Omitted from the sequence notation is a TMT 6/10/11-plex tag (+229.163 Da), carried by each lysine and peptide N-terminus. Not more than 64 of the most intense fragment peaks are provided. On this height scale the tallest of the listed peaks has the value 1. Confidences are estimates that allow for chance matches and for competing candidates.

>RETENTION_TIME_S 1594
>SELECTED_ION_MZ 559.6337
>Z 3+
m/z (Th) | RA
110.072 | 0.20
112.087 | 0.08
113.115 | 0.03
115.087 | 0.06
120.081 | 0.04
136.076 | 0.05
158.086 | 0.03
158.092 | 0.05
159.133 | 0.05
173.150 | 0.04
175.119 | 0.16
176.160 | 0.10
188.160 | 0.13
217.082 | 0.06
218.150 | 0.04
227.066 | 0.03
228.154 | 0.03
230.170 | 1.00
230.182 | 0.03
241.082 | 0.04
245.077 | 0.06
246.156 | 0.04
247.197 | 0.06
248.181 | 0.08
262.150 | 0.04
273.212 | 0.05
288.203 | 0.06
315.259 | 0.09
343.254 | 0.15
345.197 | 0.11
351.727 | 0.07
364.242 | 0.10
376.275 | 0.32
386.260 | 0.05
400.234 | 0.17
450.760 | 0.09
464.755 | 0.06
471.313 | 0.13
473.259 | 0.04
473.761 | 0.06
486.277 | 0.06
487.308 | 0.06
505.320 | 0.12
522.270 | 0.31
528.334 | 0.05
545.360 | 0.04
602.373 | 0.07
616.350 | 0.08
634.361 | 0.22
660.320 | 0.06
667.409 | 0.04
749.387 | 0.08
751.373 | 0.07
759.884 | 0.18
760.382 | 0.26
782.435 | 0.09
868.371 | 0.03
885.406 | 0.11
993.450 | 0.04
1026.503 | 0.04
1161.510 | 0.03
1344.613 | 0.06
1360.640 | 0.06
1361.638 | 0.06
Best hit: LQGRN(deam)EDEEK (prob. 99%)
Chemical formula: C64[13C]8H119N17[15N]2O26
Precursor mass error: +0.6 ppm
Share of listed intensity explained: 50%
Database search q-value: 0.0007
Precursor neutral mass: 1675.879 Da
Order not fixed by the main ion series: none
Peak labels: 112.09 -> Imm-R-NH3; 230.17 -> whole tag; 315.26 -> a1; 343.25 -> b1; 376.28 -> y1; 400.23 -> b5^2+; 464.76 -> b6^2+; 471.31 -> b2; 487.31 -> y2-H2O; 505.32 -> y2; 522.27 -> b7^2+; 528.33 -> b3; 616.35 -> y3-H2O; 634.36 -> y3; 667.41 -> b4-NH3; 749.39 -> y4; 782.44 -> b5-NH3; 993.45 -> y6; 1026.50 -> b7-NH3

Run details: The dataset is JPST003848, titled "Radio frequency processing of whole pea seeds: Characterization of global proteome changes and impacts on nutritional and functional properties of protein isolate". Organism of origin: Lathyrus oleraceus subsp. oleraceus. Proteins were cut into peptides with trypsin. The spectra come from Q Exactive, and fragmentation was by HCD.